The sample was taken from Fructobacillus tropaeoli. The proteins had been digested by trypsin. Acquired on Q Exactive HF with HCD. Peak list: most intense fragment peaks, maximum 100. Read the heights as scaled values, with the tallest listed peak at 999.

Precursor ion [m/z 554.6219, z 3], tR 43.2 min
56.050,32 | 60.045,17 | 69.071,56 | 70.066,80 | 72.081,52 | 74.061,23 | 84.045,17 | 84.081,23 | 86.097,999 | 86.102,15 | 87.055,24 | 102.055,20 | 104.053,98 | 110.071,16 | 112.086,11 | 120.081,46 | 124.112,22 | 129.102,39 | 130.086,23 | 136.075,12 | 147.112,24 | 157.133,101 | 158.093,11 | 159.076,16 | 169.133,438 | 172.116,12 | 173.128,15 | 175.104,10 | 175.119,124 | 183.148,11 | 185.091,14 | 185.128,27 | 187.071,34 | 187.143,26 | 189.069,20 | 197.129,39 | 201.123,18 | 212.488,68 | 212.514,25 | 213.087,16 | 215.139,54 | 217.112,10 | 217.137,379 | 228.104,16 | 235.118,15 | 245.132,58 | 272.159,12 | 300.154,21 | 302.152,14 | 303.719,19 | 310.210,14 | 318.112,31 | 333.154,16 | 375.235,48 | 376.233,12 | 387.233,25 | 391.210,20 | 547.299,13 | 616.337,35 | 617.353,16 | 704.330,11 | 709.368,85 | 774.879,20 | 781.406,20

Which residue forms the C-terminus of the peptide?
That is arginine (R).

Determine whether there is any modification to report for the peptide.
No reportable modification.

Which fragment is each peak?
175.12 (y(1)), 375.24 (y(3)), 617.35 (y(5)), 387.23 (y(6)(2+)), 616.34 (y(10)(2+)), 709.37 (y(12)(2+)), 774.88 (y(13)(2+)), 245.13 (b(2)), 302.15 (b(3)), 158.09 (y(1)-NH3), 217.14 (a(2)), 159.08 (int GE-CO), 173.13 (int TV-CO), 187.07 (int GE), 187.14 (int IT-CO), 189.07 (int MG), 197.13 (int IT-H2O), 201.12 (int TV), 215.14 (int IT), 300.15 (int GEI), 318.11 (int MGE), 72.08 (Imm-V), 74.06 (Imm-T), 84.05 (Imm-E-H2O), 86.10 (Imm-L/I), 102.06 (Imm-E), 104.05 (Imm-M), 112.09 (Imm-R-NH3)

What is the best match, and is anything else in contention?
IMGEITEDRLETVR
ID confidence: secure

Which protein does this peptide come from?
GMP synthase [glutamine-hydrolyzing] (guaA, A0ABN9YSB5), residues 400 to 413.

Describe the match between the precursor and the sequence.
The calculated m/z equals 554.6224; accordingly, the error equals -0.9 ppm.

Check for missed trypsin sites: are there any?
The count is 1, after R9.